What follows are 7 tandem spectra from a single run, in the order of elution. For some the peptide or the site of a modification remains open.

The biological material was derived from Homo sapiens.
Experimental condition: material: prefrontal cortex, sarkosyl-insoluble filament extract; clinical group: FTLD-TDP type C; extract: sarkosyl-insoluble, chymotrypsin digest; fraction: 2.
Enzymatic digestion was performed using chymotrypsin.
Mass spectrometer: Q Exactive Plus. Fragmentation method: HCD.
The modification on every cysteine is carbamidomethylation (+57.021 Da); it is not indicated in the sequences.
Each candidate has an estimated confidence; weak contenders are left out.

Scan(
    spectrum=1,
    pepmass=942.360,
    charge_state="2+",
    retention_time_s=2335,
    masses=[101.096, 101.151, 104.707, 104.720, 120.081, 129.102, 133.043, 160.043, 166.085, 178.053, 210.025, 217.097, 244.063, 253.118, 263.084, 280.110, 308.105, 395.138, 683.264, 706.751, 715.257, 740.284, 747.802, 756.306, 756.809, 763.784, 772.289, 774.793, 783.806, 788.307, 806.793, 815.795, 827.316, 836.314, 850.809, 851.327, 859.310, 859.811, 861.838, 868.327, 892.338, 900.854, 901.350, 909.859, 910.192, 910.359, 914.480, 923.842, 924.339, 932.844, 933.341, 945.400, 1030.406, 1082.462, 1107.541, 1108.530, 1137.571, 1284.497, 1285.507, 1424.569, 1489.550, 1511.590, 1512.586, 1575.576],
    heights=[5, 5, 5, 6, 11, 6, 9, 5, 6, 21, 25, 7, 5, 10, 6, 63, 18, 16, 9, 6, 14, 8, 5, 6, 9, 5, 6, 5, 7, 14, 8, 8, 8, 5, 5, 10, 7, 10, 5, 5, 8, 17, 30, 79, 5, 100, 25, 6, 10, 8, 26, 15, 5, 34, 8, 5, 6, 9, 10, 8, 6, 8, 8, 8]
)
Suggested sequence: CFSGM[Oxidation]SDHRYGDGGSSF isolated at M+1
Chance of being right: 99%
Other possibilities: n/a
Formula: C77H107N23O29S2
Theoretical neutral mass: 1881.7046 Da
Matched intensity: 61%
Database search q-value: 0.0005
Marked peaks:
m/z 120.08: F immonium
m/z 133.04: a1
m/z 166.09: y1
m/z 253.12: y2
m/z 280.11: a2
m/z 308.11: b2
m/z 395.14: b3
m/z 706.75: b12-NH3²⁺
m/z 715.26: b12²⁺
m/z 756.31: y15-CH4SO²⁺
m/z 756.81: y15-CH4SO²⁺ 13C
m/z 763.78: b14-NH3²⁺
m/z 772.29: b14²⁺
m/z 788.31: y15²⁺
m/z 806.79: b15-H2O²⁺
m/z 815.80: b15²⁺
m/z 850.81: b16-NH3²⁺
m/z 859.31: b16²⁺
m/z 859.81: b16²⁺ 13C
m/z 861.84: y16²⁺
m/z 909.86: precursor-CH4SO²⁺
m/z 910.36: precursor-CH4SO²⁺ 13C
m/z 932.84: precursor-H2O²⁺
m/z 933.34: precursor-NH3²⁺
m/z 945.40: y9
m/z 1030.41: b9-CH4SO
m/z 1082.46: y10
m/z 1424.57: y14-CH4SO

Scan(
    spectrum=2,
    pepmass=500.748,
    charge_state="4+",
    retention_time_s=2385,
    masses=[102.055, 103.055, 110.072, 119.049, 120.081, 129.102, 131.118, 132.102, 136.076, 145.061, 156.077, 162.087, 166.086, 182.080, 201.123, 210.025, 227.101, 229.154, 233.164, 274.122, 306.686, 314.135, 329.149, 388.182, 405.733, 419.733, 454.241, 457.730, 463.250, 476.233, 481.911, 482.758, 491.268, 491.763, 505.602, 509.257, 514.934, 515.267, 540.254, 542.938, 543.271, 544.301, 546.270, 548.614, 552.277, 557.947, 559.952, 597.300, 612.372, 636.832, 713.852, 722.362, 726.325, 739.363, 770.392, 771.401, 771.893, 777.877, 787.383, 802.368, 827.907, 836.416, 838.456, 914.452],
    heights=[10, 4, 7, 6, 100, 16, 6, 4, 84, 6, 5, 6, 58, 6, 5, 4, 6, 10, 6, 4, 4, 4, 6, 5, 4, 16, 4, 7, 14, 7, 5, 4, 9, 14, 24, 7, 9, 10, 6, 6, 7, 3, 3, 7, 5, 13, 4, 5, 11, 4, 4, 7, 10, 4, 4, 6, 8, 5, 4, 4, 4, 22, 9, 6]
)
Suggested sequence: TGKRDEDKDKVGNVEYF
Chance of being right: 90%
Other possibilities: n/a
Formula: C86H134N24O31
Theoretical neutral mass: 1998.9647 Da
Matched intensity: 52%
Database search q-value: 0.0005
Marked peaks:
m/z 102.06: E immonium
m/z 120.08: F immonium
m/z 136.08: Y immonium
m/z 166.09: y1
m/z 329.15: y2
m/z 481.91: b13³⁺
m/z 514.93: b14³⁺
m/z 515.27: b14³⁺ 13C
m/z 557.95: b15³⁺
m/z 636.83: b11²⁺
m/z 713.85: b13-NH3²⁺
m/z 722.36: b13²⁺
m/z 771.89: b14²⁺
m/z 802.37: b7
m/z 827.91: b15-NH3²⁺
m/z 836.42: b15²⁺

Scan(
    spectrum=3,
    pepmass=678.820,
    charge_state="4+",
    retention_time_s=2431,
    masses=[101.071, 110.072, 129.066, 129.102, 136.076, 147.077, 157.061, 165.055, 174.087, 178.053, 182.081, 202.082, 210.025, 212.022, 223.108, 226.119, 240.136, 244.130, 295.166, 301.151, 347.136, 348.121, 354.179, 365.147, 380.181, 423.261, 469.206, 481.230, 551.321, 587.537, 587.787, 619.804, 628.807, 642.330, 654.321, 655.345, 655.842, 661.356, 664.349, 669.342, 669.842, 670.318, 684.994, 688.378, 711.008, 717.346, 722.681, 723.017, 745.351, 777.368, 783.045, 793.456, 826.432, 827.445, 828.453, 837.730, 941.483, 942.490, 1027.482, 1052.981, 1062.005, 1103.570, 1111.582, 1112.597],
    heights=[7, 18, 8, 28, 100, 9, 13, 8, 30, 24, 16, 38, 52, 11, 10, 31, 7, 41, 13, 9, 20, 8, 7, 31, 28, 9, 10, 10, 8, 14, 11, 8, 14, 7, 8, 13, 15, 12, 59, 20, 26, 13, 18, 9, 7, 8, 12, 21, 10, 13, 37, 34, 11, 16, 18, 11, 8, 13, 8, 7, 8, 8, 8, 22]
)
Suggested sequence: NSYPQQDGKSDGTETSTNLHQKLY isolated at M+1
Chance of being right: 90%
Other possibilities: n/a
Formula: C114H175N33O44
Theoretical neutral mass: 2710.2471 Da
Matched intensity: 36%
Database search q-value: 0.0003
Marked peaks:
m/z 101.07: Q immonium
m/z 110.07: H immonium
m/z 136.08: Y immonium
m/z 174.09: a2
m/z 182.08: y1
m/z 202.08: b2
m/z 295.17: y2
m/z 301.15: internal-DGK
m/z 347.14: b3-H2O
m/z 348.12: b3-NH3
m/z 354.18: internal-PQQ
m/z 365.15: b3
m/z 423.26: y3
m/z 469.21: internal-PQQD
m/z 551.32: y4
m/z 587.54: y21⁴⁺
m/z 587.79: y21⁴⁺ 13C
m/z 654.32: internal-PQQDGK
m/z 688.38: y5
m/z 783.05: y21³⁺

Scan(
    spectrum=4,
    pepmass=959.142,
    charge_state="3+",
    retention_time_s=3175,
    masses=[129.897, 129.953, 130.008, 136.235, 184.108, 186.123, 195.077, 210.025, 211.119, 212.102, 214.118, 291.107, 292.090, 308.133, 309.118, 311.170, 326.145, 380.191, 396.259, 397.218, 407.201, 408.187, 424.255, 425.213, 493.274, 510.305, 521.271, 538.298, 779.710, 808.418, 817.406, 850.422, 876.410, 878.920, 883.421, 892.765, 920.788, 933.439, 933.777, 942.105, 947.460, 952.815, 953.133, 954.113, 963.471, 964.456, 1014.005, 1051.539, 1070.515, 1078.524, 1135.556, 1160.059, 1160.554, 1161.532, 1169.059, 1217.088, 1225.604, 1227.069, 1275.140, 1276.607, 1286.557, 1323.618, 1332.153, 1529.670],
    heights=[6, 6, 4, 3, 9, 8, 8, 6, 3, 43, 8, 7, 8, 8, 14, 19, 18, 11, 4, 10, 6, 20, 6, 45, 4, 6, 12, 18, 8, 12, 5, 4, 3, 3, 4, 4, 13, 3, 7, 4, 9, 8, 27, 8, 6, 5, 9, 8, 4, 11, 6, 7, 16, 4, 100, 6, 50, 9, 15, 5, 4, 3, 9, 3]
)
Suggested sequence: NPNVLPVQCTGKRDEDKDKVGNVEY isolated at M+1
Chance of being right: 90%
Other possibilities: n/a
Formula: C121H196N36O43S
Theoretical neutral mass: 2873.3978 Da
Matched intensity: 72%
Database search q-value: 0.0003
Marked peaks:
m/z 184.11: a2
m/z 186.12: internal-GK
m/z 195.08: b2-NH3
m/z 212.10: b2
m/z 214.12: internal-NV
m/z 308.13: b3-H2O
m/z 309.12: b3-NH3
m/z 311.17: internal-PNV
m/z 326.15: b3
m/z 397.22: a4
m/z 407.20: b4-H2O
m/z 408.19: b4-NH3
m/z 424.26: internal-PNVL
m/z 425.21: b4
m/z 510.31: a5
m/z 521.27: b5-NH3
m/z 538.30: b5
m/z 808.42: y7
m/z 850.42: y22³⁺
m/z 920.79: y24³⁺
m/z 953.13: precursor-NH3³⁺
m/z 1051.54: y9
m/z 1160.06: y20-H2O²⁺
m/z 1160.55: y20-NH3²⁺
m/z 1169.06: y20²⁺
m/z 1217.09: y21-NH3²⁺
m/z 1225.60: y21²⁺
m/z 1275.14: y22²⁺
m/z 1332.15: y23²⁺

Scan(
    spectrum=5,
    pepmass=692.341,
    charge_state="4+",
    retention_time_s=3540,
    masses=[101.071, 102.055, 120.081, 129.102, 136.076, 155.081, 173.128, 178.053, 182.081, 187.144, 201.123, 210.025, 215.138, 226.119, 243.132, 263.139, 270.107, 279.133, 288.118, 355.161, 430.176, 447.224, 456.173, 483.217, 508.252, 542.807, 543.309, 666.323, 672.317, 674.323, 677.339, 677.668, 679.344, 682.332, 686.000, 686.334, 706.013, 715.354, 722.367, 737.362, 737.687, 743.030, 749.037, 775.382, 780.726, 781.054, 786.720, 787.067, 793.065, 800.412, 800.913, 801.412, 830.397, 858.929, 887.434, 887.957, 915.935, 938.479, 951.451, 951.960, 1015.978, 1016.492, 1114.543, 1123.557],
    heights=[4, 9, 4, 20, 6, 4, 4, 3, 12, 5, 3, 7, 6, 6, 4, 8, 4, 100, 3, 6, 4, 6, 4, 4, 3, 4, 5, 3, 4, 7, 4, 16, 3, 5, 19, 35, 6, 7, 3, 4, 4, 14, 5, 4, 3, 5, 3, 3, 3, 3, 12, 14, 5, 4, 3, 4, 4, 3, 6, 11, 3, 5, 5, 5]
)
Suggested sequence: ASEVKKMQQENM[Oxidation]KPQEQLTLEPY isolated at M+1
Chance of being right: 45%
Other possibilities: ASEVKKM[Oxidation]QQENMKPQEQLTLEPY isolated at M+1, probability 40%
Marked peaks, assuming the first:
m/z 101.07: Q immonium
m/z 102.06: E immonium
m/z 136.08: Y immonium
m/z 182.08: y1
m/z 270.11: b3-H2O
m/z 279.13: y2
m/z 288.12: b3
m/z 355.16: internal-PQE
m/z 483.22: internal-PQEQ
m/z 677.67: b17³⁺
m/z 715.35: b18³⁺
m/z 749.04: b19³⁺
m/z 786.72: b20³⁺
m/z 887.43: b15²⁺
m/z 951.96: b16²⁺
m/z 1015.98: b17²⁺
m/z 1114.54: b19-NH3²⁺

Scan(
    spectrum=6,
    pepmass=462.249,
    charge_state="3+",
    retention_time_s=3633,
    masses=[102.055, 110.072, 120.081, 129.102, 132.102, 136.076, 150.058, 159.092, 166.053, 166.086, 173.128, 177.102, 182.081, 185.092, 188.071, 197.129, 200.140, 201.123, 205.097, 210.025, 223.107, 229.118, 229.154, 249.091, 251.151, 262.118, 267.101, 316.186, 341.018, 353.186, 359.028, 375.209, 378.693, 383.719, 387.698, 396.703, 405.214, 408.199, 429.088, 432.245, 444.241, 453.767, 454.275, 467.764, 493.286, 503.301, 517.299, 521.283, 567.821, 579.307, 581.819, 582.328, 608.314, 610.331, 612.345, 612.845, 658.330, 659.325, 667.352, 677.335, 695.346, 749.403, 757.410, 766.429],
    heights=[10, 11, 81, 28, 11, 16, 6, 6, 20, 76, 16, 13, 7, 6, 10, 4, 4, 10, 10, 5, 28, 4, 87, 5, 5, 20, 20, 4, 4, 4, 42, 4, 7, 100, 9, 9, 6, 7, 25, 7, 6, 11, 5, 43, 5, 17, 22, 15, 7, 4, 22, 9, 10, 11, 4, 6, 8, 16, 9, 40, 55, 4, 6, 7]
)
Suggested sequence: RRPQIDPAVEGF
Chance of being right: 99%
Other possibilities: n/a
Formula: C61H97N19O18
Theoretical neutral mass: 1383.7259 Da
Matched intensity: 39%
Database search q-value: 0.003
Marked peaks:
m/z 102.06: E immonium
m/z 120.08: F immonium
m/z 166.09: y1
m/z 205.10: y2-H2O
m/z 223.11: y2
m/z 375.21: b6-NH3²⁺
m/z 383.72: b6²⁺
m/z 432.25: b7²⁺
m/z 467.76: b8²⁺
m/z 517.30: b9²⁺
m/z 581.82: b10²⁺
m/z 610.33: b11²⁺
m/z 749.40: b6-NH3
m/z 766.43: b6

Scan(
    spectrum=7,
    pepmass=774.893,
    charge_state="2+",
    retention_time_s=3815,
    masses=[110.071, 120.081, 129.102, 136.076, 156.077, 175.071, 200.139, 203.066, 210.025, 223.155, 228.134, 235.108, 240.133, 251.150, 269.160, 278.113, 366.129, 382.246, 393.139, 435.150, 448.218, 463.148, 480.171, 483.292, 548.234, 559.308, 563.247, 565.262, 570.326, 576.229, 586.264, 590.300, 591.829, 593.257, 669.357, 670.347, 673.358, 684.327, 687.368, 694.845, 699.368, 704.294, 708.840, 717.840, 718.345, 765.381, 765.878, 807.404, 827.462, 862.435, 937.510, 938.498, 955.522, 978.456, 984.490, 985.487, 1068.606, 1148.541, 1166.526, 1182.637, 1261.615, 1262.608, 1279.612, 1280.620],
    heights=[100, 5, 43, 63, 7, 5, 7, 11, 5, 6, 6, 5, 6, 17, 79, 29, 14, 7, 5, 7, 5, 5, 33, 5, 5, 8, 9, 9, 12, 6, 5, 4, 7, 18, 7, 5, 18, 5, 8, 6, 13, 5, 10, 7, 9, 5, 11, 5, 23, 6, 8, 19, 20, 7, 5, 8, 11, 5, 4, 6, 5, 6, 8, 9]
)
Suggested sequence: SDYNIQKESTLHL isolated at M+1
Chance of being right: 99%
Other possibilities: n/a
Formula: C67H106N18O24
Theoretical neutral mass: 1546.7627 Da
Matched intensity: 76%
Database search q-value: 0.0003
Marked peaks:
m/z 110.07: H immonium
m/z 136.08: Y immonium
m/z 175.07: a2
m/z 200.14: internal-NI-CO
m/z 203.07: b2
m/z 228.13: internal-NI
m/z 251.15: y2-H2O
m/z 269.16: y2
m/z 278.11: internal-YN
m/z 366.13: b3
m/z 382.25: y3
m/z 393.14: internal-DYN
m/z 463.15: b4-NH3
m/z 480.17: b4
m/z 483.29: y4
m/z 565.26: a5
m/z 570.33: y5
m/z 576.23: b5-NH3
m/z 591.83: y10²⁺
m/z 593.26: b5
m/z 673.36: y11²⁺
m/z 699.37: y6
m/z 704.29: b6-NH3
m/z 708.84: b12²⁺
m/z 765.38: precursor-H2O²⁺
m/z 765.88: precursor-NH3²⁺
m/z 827.46: y7
m/z 937.51: y8-H2O
m/z 938.50: y8-NH3
m/z 955.52: y8
m/z 978.46: b8
m/z 1068.61: y9
m/z 1166.53: b10
m/z 1182.64: y10
m/z 1261.62: b11-H2O
m/z 1262.61: b11-H2O 13C
m/z 1279.61: b11
m/z 1280.62: b11 13C